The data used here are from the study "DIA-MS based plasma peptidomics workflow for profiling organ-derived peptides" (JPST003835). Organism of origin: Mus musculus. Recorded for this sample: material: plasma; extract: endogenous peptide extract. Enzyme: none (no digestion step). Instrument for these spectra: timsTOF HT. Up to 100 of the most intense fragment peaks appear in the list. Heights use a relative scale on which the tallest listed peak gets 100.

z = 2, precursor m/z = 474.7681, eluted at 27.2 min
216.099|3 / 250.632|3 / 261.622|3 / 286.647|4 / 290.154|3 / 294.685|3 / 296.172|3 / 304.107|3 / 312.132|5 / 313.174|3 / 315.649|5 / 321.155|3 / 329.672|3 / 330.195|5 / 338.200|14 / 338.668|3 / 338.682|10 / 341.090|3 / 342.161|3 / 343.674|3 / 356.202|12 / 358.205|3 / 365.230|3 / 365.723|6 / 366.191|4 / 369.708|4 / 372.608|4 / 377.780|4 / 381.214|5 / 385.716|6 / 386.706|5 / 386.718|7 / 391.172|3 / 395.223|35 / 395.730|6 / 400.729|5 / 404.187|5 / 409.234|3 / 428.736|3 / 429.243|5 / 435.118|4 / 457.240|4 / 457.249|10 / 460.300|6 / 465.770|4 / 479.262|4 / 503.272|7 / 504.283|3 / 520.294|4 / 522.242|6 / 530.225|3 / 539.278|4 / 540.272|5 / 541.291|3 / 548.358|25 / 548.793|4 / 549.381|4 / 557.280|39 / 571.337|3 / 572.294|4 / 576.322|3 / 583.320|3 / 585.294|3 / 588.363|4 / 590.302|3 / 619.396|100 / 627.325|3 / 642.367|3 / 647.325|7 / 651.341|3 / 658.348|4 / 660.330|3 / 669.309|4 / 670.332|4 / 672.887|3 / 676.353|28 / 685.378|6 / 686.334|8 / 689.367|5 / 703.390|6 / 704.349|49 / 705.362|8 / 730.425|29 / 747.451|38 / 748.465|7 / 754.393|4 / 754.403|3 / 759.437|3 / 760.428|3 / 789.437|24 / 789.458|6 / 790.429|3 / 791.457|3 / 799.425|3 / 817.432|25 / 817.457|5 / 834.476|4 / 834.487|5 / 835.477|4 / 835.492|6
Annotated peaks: 548.358 = y4 | 619.396 = y5 | 747.451 = y6 | 834.487 = y7 | 557.280 = b6 | 704.349 = b7 | 817.432 = b8 | 730.425 = y6-NH3 | 817.457 = y7-NH3 | 409.234 = y7-NH3^2+ | 312.132 = b4-H2O | 539.278 = b6-H2O | 686.334 = b7-H2O | 343.674 = b7-H2O^2+ | 799.425 = b8-H2O | 676.353 = a7 | 789.437 = a8 | 465.770 = parent-H2O^2+ | 216.099 = int SQ | 356.202 = int QAR | 503.272 = int QARF
Call: GGSQARFLL
Confidence: very strong, 99%
Also possible: none in contention
Mods: none | Molecular formula: C42H69N13O12 | Precursor mass error: +2.9 ppm | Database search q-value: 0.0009 | Precursor neutral mass: 947.522 Da | Order not shown by the fragments: none